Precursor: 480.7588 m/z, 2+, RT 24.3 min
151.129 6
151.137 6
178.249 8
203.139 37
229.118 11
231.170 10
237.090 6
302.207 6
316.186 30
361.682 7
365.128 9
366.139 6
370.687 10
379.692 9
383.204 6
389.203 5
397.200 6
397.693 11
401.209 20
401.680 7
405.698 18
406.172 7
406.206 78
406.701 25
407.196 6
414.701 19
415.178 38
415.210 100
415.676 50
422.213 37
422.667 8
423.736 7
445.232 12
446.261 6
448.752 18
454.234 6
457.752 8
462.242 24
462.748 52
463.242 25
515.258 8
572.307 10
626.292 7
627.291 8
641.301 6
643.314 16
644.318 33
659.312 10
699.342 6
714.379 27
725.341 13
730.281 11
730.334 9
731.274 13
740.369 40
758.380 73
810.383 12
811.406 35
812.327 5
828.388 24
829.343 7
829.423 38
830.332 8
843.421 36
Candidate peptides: {"ERTQGSVAL": "very strong, 99%"}
PTMs: none
Matched intensity: 40%
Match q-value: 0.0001
Peak annotations: 415.210 b8++; 406.206 b8-H2O++; 758.380 b7; 740.369 b7-H2O; 829.423 b8; 203.139 y2; 811.406 b8-H2O; 406.701 b8-NH3++; 370.687 b7-H2O++; 659.312 b6; 379.692 b7++; 515.258 b4; 641.301 b6-H2O; 302.207 y3; 446.261 y5

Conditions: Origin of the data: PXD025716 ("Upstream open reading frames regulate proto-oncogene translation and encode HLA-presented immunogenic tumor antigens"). The sample was prepared from Homo sapiens. Sample conditions: material: CD34-enriched hematopoietic progenitor cells from mobilized blood; clinical group: benign (no hematological malignancy); extract: HLA class I peptides (W6/32 immunoaffinity); method: nano-LC-MS/MS, Orbitrap Fusion Lumos, CID, positive. Take into account that no protease digestion was applied to these peptides. Peptide fragmentation: CID.